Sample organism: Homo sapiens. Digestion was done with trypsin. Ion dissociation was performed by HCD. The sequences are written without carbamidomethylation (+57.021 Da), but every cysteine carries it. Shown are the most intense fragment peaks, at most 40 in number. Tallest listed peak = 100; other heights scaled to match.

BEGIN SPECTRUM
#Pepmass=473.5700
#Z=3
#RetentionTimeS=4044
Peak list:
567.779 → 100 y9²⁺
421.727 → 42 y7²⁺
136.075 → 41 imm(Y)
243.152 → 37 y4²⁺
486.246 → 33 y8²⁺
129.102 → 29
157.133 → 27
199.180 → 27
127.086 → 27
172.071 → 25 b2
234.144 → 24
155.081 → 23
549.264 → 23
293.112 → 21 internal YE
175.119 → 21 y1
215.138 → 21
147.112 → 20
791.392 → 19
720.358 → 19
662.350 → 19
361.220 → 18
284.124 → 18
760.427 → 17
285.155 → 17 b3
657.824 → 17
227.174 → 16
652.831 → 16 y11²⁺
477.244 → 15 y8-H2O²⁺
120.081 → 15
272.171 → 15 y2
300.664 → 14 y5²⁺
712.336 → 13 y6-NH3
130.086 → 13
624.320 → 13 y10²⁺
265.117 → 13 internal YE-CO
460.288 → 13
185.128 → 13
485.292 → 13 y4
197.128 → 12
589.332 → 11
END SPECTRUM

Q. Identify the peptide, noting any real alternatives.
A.
1) NGLYEIEN[+0.9840]GRPR | almost certain

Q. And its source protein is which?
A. ADP-ribose pyrophosphatase, mitochondrial (NUDT9, Q9BW91), residues 137 to 148.

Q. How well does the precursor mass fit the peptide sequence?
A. With a calculated m/z of 473.5723, the error comes to -4.8 ppm.

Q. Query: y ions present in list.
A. y1, y2, y4, y5, y7, y8, y9, y10 and y11.

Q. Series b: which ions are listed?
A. b2 and b3.